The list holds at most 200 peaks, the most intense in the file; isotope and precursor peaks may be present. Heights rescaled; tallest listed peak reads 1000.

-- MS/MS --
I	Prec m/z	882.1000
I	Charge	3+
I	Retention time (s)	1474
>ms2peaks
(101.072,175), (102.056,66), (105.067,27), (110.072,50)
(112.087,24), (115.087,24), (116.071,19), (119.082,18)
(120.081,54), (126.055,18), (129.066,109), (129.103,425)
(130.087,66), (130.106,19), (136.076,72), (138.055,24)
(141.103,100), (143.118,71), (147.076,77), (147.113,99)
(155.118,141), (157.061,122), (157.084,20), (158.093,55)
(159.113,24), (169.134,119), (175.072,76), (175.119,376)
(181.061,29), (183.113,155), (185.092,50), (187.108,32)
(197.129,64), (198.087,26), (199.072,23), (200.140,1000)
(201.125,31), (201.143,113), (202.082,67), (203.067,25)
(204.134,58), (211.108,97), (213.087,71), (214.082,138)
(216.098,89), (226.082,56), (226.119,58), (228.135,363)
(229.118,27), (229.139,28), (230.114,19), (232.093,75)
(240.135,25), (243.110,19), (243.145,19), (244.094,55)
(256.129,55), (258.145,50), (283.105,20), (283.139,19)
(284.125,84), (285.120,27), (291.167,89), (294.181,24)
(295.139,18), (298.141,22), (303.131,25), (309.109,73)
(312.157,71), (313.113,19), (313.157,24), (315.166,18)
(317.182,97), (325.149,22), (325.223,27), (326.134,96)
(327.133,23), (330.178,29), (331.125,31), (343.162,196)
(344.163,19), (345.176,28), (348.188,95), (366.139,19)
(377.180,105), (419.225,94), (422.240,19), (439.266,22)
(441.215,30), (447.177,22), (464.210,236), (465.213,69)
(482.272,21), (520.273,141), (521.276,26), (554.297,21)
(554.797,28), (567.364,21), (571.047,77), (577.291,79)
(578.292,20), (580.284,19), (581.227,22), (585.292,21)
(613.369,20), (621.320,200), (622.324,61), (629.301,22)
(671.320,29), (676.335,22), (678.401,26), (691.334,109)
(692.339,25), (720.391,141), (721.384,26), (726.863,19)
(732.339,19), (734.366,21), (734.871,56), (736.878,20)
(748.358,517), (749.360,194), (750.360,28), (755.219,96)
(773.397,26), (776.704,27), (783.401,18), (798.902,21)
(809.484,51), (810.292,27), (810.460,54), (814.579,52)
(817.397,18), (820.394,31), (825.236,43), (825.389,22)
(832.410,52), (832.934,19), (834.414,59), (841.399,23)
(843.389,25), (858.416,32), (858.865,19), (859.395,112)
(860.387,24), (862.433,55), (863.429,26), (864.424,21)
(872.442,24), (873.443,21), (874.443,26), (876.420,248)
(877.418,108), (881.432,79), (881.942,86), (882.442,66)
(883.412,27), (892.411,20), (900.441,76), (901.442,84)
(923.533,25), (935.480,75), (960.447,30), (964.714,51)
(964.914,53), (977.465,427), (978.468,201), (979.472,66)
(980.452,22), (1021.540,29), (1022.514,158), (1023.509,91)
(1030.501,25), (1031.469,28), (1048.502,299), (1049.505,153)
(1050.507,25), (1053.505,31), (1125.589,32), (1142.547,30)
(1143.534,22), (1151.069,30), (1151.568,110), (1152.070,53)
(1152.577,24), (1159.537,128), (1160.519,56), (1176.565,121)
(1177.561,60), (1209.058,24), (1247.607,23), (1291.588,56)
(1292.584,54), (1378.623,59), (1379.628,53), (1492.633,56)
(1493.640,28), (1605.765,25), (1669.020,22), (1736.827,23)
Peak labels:
mz,ion
175.12,y1 +R
377.18,y3 +SD
464.21,y4 +S
577.29,y5 +I
691.33,y6 +N
748.36,y7 +G
876.42,y8 +Q
977.47,y9 +T
1048.50,y10 +A
1176.57,y11 +Q
1291.59,y12 +D
1378.62,y13 +S
1605.77,y15 +IN
1053.51,y19++
1151.57,y21++ +PV
228.14,b2 +NI
343.16,b3 +D
520.27,b9++
734.87,b13++
798.90,b14++ +Q
834.41,b15++ +A
158.09,y1-NH3
447.18,y4-NH3
858.42,y8-H2O
859.40,y8-NH3
960.45,y9-NH3
1030.50,y10-H2O
1031.47,y10-NH3
1159.54,y11-NH3
980.45,y18-H2O++
1142.55,y21-H2O++
211.11,b2-NH3
325.15,b3-H2O
326.13,b3-NH3
1021.54,b9-H2O
1022.51,b9-NH3
200.14,a2
315.17,a3
147.08,int(SS-CO)
157.06,int(SS-H2O)
169.13,int(PV-CO)
175.07,int(SS)
183.11,int(IS-H2O)
185.09,int(DP-CO)
197.13,int(PV)
201.13,int(IS)
202.08,int(NS)
203.07,int(SD)
213.09,int(DP)
216.10,int(DQ-CO)
229.12,int(ID)
230.11,int(TQ)
240.14,int(KE-H2O)
244.09,int(DQ)
258.15,int(KE)
312.16,int(DPV)
313.11,int(SDQ-H2O)
325.22,int(PVK)
331.13,int(SDQ)
101.07,imm Q
102.06,imm E
112.09,imm R-NH3
201.14,a2 M+1
229.14,b2 M+1
313.16,int(DPV) M+1
344.16,b3 M+1
465.21,y4 M+1
578.29,y5 M+1
692.34,y6 M+1
749.36,y7 M+1
750.36,y7 M+2
877.42,y8 M+1
978.47,y9 M+1
979.47,y9 M+2
1023.51,b9-NH3 M+1
1049.51,y10 M+1
1050.51,y10 M+2
1152.07,y21++ M+1
1152.58,y21++ M+2
1177.56,y11 M+1
1292.58,y12 M+1
1379.63,y13 M+1
Peptide matches:
* NIDPVKN[+0.9840]KEINSDQATQGNISSDR, probability 0.95
Mods: deamidation on N7
Molecular formula: C107H178N34O44
Intensity explained: 61%
Cleavages seen: 16 of 23
Organism: Homo sapiens
Observed mass: 2643.278 Da

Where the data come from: Sample from Homo sapiens. Sample details: material: peripheral blood mononuclear cells; treatment: inflammatory stimulation plus dexamethasone; extract: nuclear proteins; method: Q Exactive LC-MS/MS. Digest: trypsin. Fragmentation = HCD.